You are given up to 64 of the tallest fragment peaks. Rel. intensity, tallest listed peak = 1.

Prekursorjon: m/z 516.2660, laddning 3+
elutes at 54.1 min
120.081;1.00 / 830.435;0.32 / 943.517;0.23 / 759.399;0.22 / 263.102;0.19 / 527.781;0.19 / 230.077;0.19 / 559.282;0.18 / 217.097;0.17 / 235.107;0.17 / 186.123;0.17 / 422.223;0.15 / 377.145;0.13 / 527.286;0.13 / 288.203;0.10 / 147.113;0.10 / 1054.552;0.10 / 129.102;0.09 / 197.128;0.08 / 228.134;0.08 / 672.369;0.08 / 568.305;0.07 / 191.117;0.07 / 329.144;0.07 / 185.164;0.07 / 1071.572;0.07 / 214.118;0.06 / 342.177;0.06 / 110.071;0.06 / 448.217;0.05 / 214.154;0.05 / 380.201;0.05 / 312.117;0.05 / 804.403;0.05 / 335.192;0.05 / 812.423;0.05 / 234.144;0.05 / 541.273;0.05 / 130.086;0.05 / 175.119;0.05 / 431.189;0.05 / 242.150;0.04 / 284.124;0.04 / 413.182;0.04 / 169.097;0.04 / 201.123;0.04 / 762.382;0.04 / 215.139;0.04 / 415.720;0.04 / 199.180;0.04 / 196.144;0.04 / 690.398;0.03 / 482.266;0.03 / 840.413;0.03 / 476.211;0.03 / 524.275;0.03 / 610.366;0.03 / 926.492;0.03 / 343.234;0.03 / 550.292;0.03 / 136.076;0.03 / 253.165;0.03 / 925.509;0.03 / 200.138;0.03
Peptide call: FDNVQLASLHSTSK
Confidence: high, 99%
Modified residues: none; Monoisotopic mass: 1545.7787 Da; Explained intensity: 78%; Cleavages seen: 12 of 13; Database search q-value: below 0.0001; Protein's organism: Saccharomyces cerevisiae; Neutral mass: 1545.776 Da; Residues whose order the peaks leave open: F1-D2
Annotation:
ion	m/z
Imm-H	110.071
Imm-F	120.081
y1-H2O	129.102
y1-NH3	130.086
y1	147.113
int. NV-CO	186.123
int. VQ-CO	200.138
int. SL	201.123
int. NV	214.118
int. QL-CO	214.154
int. VQ	228.134
int. DN	230.077
y2	234.144
a2	235.107
int. QL	242.150
b2	263.102
int. DNV	329.144
y3	335.192
int. NVQ	342.177
b3	377.145
y7(2+)	380.201
y8(2+)	415.720
y4	422.223
a4	448.217
b4	476.211
y10-H2O(2+)	527.286
y10-NH3(2+)	527.781
y5-H2O	541.273
y5	559.282
y6	672.369
y7	759.399
y8-H2O	812.423
y8	830.435
y9-H2O	925.509
y9-NH3	926.492
y9	943.517
y10-NH3	1054.552
y10	1071.572

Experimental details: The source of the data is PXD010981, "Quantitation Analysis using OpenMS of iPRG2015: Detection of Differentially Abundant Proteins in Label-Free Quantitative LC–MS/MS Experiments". The biological source of the sample is Saccharomyces cerevisiae. Benchmark study testing how statistical analysis affects the detection of differentially abundant proteins in label-free LC-MS/MS. Four samples with a constant yeast tryptic digest background were spiked with six proteins at different known amounts, and each sample was analysed in three acquisitions. This project holds the OpenMS analysis exported to mzTab. Sample conditions: strain: S288c (ATCC 204508); material: tryptic digest of whole cells with spiked-in protein digests; spike-in mixture: sample 1. The proteins had been digested by trypsin. The measurements used Q Exactive as the mass spectrometer and HCD for fragmentation.